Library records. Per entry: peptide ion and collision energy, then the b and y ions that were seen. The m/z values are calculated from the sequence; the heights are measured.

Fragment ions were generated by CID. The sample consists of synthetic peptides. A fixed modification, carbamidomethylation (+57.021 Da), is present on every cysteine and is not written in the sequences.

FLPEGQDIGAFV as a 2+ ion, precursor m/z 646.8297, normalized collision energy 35
261.160 9 b2
265.155 43 y2
336.192 2 y3
358.213 2 b3
393.213 35 y4
487.255 15 b4
506.297 12 y5
544.277 7 b5
621.324 94 y6
672.335 93 b6
749.383 4 y7
787.362 8 b7
806.404 23 y8
900.446 73 b8
935.447 2 y9
957.468 7 b9
1028.505 100 b10
1032.500 11 y10
1175.573 12 b11

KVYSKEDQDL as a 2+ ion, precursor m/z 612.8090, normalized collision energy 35
228.171 6 b2
247.129 8 y2
374.180 3 y6(2+)
375.187 8 y3
391.234 11 b3
417.696 2 y7(2+)
425.719 5 b7(2+)
478.266 5 b4
490.214 14 y4
499.227 5 y8(2+)
547.262 100 b9(2+)
548.761 6 y9(2+)
606.361 9 b5
735.404 7 b6
747.352 6 y6
834.384 22 y7
850.430 33 b7
978.489 5 b8
997.447 80 y8
1096.516 47 y9

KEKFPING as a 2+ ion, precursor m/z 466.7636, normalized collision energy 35
190.082 43 y2
258.145 14 b2
303.166 4 y3
315.684 8 b5(2+)
338.195 57 y6(2+)
372.226 28 b6(2+)
386.240 18 b3
400.219 72 y4
402.716 13 y7(2+)
429.248 29 b7(2+)
533.308 27 b4
547.287 30 y5
630.361 9 b5
675.382 45 y6
743.445 76 b6
804.425 100 y7

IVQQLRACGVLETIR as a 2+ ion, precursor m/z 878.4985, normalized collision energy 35
288.203 3 y2
341.218 7 b3
389.251 46 y3
469.277 8 b4
474.253 3 y8(2+)
485.269 3 b8(2+)
513.779 7 b9(2+)
518.293 15 y4
563.313 14 b10(2+)
582.361 10 b5
587.822 7 y10(2+)
619.856 17 b11(2+)
631.377 29 y5
644.364 10 y11(2+)
684.377 7 b12(2+)
708.393 12 y12(2+)
730.446 12 y6
734.901 39 b13(2+)
738.462 31 b6
772.422 10 y13(2+)
787.467 46 y7
791.443 22 b14(2+)
809.499 14 b7
821.956 12 y14(2+)
947.498 39 y8
969.530 15 b8
1018.535 88 y9
1026.551 19 b9
1125.620 59 b10
1238.704 39 b11
1287.720 3 y11
1367.746 100 b12
1468.794 19 b13
1581.878 47 b14

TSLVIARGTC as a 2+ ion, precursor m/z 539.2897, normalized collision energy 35
179.048 10 y1
189.087 4 b2
280.096 2 y2
302.171 19 b3
337.118 12 y3
401.239 31 b4
445.250 17 y8(2+)
450.269 4 b9(2+)
488.766 4 y9(2+)
493.219 23 y4
514.324 27 b5
564.256 58 y5
585.361 10 b6
677.340 100 y6
741.462 27 b7
776.408 33 y7
798.483 4 b8
889.492 12 y8
899.531 33 b9

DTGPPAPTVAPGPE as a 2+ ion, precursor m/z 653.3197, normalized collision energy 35
217.082 1 b2
245.113 12 y2
274.103 1 b3
302.135 5 y3
399.187 70 y4
468.209 2 b5
470.225 61 y5
539.246 63 b6
569.293 6 y6
636.299 14 b7
670.341 5 y7
737.346 8 b8
767.393 72 y8
836.415 60 b9
838.430 5 y9
907.452 100 b10
935.483 2 y10
1004.505 2 b11
1032.536 4 y11
1061.526 5 b12
1158.579 2 b13

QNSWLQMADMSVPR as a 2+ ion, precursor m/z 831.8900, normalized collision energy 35
243.109 3 b2
272.172 62 y2
330.141 5 b3
371.240 36 y3
388.192 5 y7(2+)
453.712 10 y8(2+)
458.272 33 y4
516.220 8 b4
517.742 3 y9(2+)
589.313 49 y5
629.304 21 b5
667.323 18 y11(2+)
704.340 69 y6
710.839 10 y12(2+)
757.363 31 b6
767.861 13 y13(2+)
775.377 79 y7
888.403 15 b7
906.417 82 y8
959.440 8 b8
1034.476 100 y9
1074.467 21 b9
1147.560 54 y10
1205.508 15 b10
1292.540 18 b11
1333.639 13 y11
1391.608 36 b12
1420.671 23 y12
1488.661 10 b13

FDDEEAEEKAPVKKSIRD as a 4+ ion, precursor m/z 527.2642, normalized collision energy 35
263.103 8 b2
309.682 2 y5(2+)
373.730 1 y6(2+)
378.130 1 b3
424.254 3 y11(3+)
467.268 2 y12(3+)
471.790 3 y8(2+)
490.262 7 y4
490.947 10 y13(3+)
507.172 5 b4
533.962 5 y14(3+)
571.356 10 y10(2+)
576.976 22 y15(3+)
606.304 1 b16(3+)
615.318 50 y16(3+)
618.357 3 y5
636.215 6 b5
653.660 100 y17(3+)
658.337 2 b17(3+)
700.399 3 y12(2+)
735.917 5 y13(2+)
800.439 2 y14(2+)

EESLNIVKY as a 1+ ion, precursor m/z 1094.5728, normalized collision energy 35
310.176 7 y2
346.124 5 b3
409.245 24 y3
459.209 5 b4
522.329 31 y4
573.251 26 b5
636.372 26 y5
686.336 74 b6
749.456 21 y6
785.404 100 b7
836.488 76 y7
913.499 40 b8
965.530 21 y8

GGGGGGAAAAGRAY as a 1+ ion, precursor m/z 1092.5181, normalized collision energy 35
409.219 2 y3
414.173 3 b7
466.241 6 y4
485.210 4 b8
537.278 7 y5
556.247 7 b9
608.315 10 y6
627.284 9 b10
679.352 11 y7
684.306 2 b11
750.389 12 y8
807.411 12 y9
840.407 100 b12
864.432 10 y10
911.444 39 b13
921.454 12 y11
978.475 29 y12
1035.497 6 y13

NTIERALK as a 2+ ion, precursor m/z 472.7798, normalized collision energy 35
147.113 13 y1
216.098 25 b2
260.197 6 y2
329.182 11 b3
331.234 4 y3
343.185 4 b6(2+)
365.235 32 y6(2+)
399.727 4 b7(2+)
415.758 59 y7(2+)
458.225 9 b4
487.335 33 y4
614.326 7 b5
616.378 74 y5
685.363 26 b6
729.462 100 y6
798.447 98 b7
830.509 4 y7

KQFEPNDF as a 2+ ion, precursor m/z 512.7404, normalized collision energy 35
166.086 12 y1
257.161 2 b2
281.113 10 y2
372.687 2 b6(2+)
395.156 2 y3
404.229 15 b3
430.201 26 b7(2+)
492.209 94 y4
533.272 100 b4
621.251 11 y5
630.325 2 b5
744.367 16 b6
768.320 5 y6
859.394 46 b7